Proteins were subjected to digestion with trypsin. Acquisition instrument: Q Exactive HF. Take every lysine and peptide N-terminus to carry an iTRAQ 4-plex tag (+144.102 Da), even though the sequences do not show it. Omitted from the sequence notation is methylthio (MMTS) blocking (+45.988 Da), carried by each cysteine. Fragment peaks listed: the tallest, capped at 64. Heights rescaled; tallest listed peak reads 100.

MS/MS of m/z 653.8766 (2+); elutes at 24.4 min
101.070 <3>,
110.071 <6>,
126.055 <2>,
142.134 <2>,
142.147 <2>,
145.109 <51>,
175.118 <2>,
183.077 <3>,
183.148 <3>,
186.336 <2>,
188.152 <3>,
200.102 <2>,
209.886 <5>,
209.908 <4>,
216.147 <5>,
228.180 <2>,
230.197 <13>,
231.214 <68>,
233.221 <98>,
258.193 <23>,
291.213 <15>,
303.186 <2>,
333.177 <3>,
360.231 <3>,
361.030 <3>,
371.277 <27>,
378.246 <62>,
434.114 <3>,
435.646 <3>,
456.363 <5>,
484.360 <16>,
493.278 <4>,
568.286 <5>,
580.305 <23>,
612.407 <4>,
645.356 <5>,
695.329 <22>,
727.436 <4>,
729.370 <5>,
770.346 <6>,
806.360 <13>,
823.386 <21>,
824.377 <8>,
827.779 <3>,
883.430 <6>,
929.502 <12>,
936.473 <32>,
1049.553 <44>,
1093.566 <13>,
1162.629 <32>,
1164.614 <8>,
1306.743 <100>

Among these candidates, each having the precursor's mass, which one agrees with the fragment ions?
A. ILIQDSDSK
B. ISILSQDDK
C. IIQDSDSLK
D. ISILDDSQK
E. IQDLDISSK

Answer: A
Matching b and y ions: 13 for A, 3 for B, 5 for C, 3 for D and 5 for E.

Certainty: very high, 99%
Matched peaks:
1306.743: precursor
378.246: y2
145.109: intact tag
1049.553: y8
936.473: y7
371.277: b2
580.305: y4
258.193: b1
695.329: y5
823.386: y6
484.360: b3
291.213: y1
230.197: a1
806.360: y6-NH3
929.502: b7
645.356: precursor-NH3++
456.363: a3
727.436: b5
493.278: y3
360.231: y2-H2O
101.070: imm(Q)